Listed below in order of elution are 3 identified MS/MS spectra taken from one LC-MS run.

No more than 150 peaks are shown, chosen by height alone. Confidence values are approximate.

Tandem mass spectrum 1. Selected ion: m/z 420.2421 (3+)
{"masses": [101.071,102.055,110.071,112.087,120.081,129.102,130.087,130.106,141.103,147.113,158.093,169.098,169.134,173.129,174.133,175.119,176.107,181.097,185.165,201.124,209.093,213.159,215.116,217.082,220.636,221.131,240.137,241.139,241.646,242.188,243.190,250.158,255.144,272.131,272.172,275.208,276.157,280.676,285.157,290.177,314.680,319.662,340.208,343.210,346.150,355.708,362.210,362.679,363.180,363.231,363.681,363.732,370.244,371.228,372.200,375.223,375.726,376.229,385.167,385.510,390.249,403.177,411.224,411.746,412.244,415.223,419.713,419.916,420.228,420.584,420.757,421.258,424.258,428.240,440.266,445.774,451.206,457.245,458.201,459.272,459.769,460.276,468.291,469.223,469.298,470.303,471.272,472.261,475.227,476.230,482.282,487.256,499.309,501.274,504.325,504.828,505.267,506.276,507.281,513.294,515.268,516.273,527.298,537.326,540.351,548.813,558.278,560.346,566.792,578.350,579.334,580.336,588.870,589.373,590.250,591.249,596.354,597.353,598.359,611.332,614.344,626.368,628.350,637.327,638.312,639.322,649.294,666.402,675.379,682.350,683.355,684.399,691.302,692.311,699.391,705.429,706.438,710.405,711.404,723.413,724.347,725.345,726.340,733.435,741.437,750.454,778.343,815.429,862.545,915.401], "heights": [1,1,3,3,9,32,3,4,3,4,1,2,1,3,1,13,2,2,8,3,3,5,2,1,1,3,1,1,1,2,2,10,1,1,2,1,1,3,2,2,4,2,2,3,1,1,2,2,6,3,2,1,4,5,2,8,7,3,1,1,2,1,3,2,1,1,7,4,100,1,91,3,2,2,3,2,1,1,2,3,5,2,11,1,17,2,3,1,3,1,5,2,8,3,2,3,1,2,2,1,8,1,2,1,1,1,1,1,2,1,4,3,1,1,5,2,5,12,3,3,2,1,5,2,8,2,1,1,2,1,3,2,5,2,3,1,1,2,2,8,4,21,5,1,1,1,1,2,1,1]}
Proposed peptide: TNRVIDGKVEK
P(correct): 90%
Alternatives: -
Precursor error: +0.3 ppm | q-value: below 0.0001 | Observed mass: 1257.704 Da | Stretches of unproven order: N2-R3, G7-K8
Ions assigned:
129.10	y(1)-H2O
375.22	y(3)
579.33	y(10)^2
147.11	y(1)
130.11	y(1)-H2O 13C
112.09	immonium R-NH3
376.23	y(3) 13C
130.09	y(1)-NH3
471.27	b(4)
280.68	y(5)^2
699.39	b(6)
372.20	b(3)
675.38	y(6)
102.06	immonium E
560.35	y(5)
682.35	b(6)-NH3
276.16	y(2)
Looks chimeric with: KSPSSPASSKPVSPPAR/4 at m/z 420.73, with y(1) 175.12, y(3) 343.21, y(4) 440.27, b(5) 487.26, y(5) 527.30, y(6) 626.37, y(7) 723.41

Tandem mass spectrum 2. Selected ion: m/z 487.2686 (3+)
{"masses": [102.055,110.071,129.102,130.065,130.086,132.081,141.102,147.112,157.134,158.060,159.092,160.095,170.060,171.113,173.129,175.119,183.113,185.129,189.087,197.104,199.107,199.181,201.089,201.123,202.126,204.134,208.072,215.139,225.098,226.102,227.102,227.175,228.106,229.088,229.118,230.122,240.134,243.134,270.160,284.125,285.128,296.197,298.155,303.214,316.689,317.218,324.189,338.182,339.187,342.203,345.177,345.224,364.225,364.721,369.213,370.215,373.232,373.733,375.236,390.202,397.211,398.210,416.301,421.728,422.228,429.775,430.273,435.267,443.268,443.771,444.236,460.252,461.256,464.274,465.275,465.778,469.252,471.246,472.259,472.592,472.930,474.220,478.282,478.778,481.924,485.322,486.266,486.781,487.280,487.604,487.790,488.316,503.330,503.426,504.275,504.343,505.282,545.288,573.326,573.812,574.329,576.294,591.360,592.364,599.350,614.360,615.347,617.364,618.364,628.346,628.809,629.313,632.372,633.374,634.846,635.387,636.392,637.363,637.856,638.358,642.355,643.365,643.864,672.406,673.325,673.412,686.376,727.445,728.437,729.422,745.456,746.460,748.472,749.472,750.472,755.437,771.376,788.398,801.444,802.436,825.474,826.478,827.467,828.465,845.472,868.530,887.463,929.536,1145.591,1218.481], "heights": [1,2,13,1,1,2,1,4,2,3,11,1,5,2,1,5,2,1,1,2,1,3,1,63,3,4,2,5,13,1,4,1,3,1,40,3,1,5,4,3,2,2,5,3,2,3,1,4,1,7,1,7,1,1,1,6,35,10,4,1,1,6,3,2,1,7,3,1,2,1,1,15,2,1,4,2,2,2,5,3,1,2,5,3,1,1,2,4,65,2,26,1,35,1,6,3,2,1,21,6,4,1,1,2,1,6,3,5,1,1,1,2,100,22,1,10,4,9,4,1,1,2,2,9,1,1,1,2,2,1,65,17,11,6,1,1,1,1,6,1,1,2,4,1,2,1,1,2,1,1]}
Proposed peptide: WKSEKEVLDAVR
P(correct): 90%
Alternatives: -
Precursor error: +0.6 ppm | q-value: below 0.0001 | Observed mass: 1458.784 Da | Stretches of unproven order: K2-E4, A10-V11
Ions assigned:
573.33	y(5)
460.25	y(4)
159.09	immonium W
672.41	y(6)
637.36	y(11)^2
345.22	y(3)
801.44	y(7)
175.12	y(1)
298.16	b(2)-NH3
574.33	y(5) 13C
465.28	y(8)^2
461.26	y(4) 13C
929.54	y(8)
465.78	y(8)^2 13C
102.06	immonium E
788.40	b(6)
771.38	b(6)-NH3
673.41	y(6) 13C
160.10	immonium W 13C
887.46	b(7)
444.24	b(7)^2
628.35	y(11)-H2O^2

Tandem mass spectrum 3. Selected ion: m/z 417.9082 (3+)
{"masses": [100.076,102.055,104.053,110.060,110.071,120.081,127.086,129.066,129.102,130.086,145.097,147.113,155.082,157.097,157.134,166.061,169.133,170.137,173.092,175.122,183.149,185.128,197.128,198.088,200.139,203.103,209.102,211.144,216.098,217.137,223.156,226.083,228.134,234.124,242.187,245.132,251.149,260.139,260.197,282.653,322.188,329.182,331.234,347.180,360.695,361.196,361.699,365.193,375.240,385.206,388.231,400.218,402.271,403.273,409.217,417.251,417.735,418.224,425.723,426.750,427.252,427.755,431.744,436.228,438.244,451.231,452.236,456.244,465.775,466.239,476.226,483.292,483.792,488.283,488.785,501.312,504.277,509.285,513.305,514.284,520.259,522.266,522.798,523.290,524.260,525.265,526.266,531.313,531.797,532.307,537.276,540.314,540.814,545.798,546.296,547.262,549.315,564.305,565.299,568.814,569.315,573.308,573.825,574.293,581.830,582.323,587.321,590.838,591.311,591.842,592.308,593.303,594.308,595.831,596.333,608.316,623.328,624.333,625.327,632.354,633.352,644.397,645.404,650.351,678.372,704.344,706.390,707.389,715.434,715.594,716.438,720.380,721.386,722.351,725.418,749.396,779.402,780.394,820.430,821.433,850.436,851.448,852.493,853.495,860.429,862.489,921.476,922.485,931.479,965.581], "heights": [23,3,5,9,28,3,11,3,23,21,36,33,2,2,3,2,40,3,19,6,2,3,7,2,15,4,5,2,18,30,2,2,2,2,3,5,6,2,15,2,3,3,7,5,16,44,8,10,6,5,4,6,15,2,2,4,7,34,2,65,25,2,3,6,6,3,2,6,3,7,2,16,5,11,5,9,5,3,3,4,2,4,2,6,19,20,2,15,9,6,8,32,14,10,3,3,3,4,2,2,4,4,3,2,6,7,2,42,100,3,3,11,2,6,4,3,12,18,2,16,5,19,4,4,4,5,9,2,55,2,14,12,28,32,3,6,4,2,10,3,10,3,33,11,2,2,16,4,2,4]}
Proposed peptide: ATNLHALEAALK
P(correct): 99%
Alternatives: -
Precursor error: +3.6 ppm | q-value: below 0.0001 | Observed mass: 1250.703 Da | Stretches of unproven order: none
Ions assigned:
426.75	y(8)^2
715.43	y(7)
590.84	y(11)^2
145.10	a(2)
147.11	y(1)
852.49	y(8)
540.31	y(10)^2
110.07	immonium H
427.25	y(8)^2 13C
129.10	y(1)-H2O
130.09	y(1)-NH3
644.40	y(6)
173.09	b(2)
216.10	internal TN
921.48	b(9)
483.29	y(9)^2
531.31	y(5)
402.27	y(4)
260.20	y(2)
200.14	internal NL-CO
540.81	y(10)^2 13C
716.44	y(7) 13C
853.50	y(8) 13C
850.44	b(8)
365.19	internal NLH
531.80	y(10)-NH3^2
537.28	b(5)
582.32	y(11)-NH3^2
466.24	internal TNLH
331.23	y(3)
251.15	internal LH
581.83	y(11)-H2O^2
400.22	b(4)
436.23	internal NLHA
385.21	internal ALEA
483.79	y(9)^2 13C
209.10	internal HA
645.40	y(6) 13C
965.58	y(9)
922.49	b(9) 13C
514.28	y(5)-NH3
451.23	internal HALE
509.29	a(5)
608.32	b(6)
185.13	internal AL
513.31	y(5)-H2O
322.19	internal LHA
242.19	y(2)-H2O
329.18	internal TNL
157.13	internal AL-CO
102.06	immonium E
223.16	internal LH-CO
155.08	b(2)-H2O
403.27	y(4) 13C
427.76	y(8)^2 13C2
198.09	internal TN-H2O
260.14	b(5)-H2O^2
425.72	b(8)^2
228.13	internal NL

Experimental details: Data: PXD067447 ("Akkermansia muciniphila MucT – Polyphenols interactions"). Sampled organism(s): Akkermansia muciniphila ATCC BAA-835. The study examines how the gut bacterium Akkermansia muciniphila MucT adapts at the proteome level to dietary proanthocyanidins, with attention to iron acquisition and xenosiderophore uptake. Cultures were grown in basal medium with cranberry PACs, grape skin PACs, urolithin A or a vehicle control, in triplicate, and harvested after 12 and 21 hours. Experimental condition: strain: MucT (ATCC BAA-835); material: cells; medium: basal medium; treatment: vehicle control; time: 21 h. Digested with trypsin. For these measurements the instrument was Orbitrap Exploris 480 and fragmentation was done by HCD.